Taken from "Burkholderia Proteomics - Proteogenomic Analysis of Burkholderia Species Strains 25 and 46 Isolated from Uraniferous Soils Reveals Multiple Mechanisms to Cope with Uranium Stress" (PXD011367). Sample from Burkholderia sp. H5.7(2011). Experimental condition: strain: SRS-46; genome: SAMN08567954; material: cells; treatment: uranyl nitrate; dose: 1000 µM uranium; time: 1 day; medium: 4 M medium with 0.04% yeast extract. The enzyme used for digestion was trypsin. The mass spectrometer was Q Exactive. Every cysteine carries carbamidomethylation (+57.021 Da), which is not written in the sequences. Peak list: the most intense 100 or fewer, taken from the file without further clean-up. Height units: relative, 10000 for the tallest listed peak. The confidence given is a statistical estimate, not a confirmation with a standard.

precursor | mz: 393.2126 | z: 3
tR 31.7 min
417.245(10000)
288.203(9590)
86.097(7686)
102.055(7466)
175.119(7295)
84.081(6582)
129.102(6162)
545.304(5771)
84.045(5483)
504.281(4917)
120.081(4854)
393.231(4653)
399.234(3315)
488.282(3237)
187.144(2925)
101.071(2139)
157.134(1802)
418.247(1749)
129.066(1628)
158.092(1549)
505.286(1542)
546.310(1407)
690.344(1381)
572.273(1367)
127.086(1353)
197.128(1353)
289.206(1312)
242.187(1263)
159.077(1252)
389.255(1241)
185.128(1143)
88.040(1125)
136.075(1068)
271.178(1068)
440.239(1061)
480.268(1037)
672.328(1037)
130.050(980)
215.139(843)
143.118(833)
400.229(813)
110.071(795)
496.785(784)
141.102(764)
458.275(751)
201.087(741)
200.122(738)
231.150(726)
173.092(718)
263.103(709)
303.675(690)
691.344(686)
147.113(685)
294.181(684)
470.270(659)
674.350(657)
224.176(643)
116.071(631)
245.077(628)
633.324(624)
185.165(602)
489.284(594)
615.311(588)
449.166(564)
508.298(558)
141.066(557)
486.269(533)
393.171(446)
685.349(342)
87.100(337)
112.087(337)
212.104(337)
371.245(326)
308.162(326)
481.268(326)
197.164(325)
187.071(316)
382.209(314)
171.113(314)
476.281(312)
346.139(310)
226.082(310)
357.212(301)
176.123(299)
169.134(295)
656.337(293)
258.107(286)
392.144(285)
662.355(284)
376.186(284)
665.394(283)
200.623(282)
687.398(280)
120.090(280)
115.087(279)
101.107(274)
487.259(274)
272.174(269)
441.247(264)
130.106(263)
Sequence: KLFDEGAEIR
Match probability: 99%
Explained intensity: 72%; Bonds covered: 8 of 9; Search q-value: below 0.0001
Assignments: 84.045 -> imm(E-H2O), 84.081 -> imm(K-NH3), 86.097 -> imm(L/I), 87.100 -> imm(L/I) M+1, 88.040 -> imm(D), 101.071 -> int GA-CO, 101.107 -> a1, 102.055 -> imm(E), 112.087 -> imm(R-NH3), 120.081 -> imm(F), 129.066 -> int GA, 158.092 -> y1-NH3, 159.077 -> int EG-CO, 173.092 -> int AE-CO, 175.119 -> y1, 176.123 -> y1 M+1, 187.071 -> int EG, 200.122 -> y3-H2O 2+, 200.623 -> y3-H2O 2+ M+1, 201.087 -> int AE, 224.176 -> b2-H2O, 242.187 -> b2, 245.077 -> int DE, 258.107 -> int EGA, 263.103 -> int FD, 271.178 -> y2-NH3, 288.203 -> y2, 289.206 -> y2 M+1, 308.162 -> b5-H2O 2+, 371.245 -> b3-H2O, 376.186 -> int LFD, 389.255 -> b3, 392.144 -> int FDE, 399.234 -> y3-H2O, 417.245 -> y3, 418.247 -> y3 M+1, 449.166 -> int FDEG, 470.270 -> y4-H2O, 486.269 -> b4-H2O, 487.259 -> b4-NH3, 488.282 -> y4, 489.284 -> y4 M+1, 504.281 -> b4, 505.286 -> b4 M+1, 545.304 -> y5, 546.310 -> y5 M+1, 615.311 -> b5-H2O, 633.324 -> b5, 656.337 -> y6-H2O, 662.355 -> a6, 672.328 -> b6-H2O, 674.350 -> y6, 690.344 -> b6, 691.344 -> b6 M+1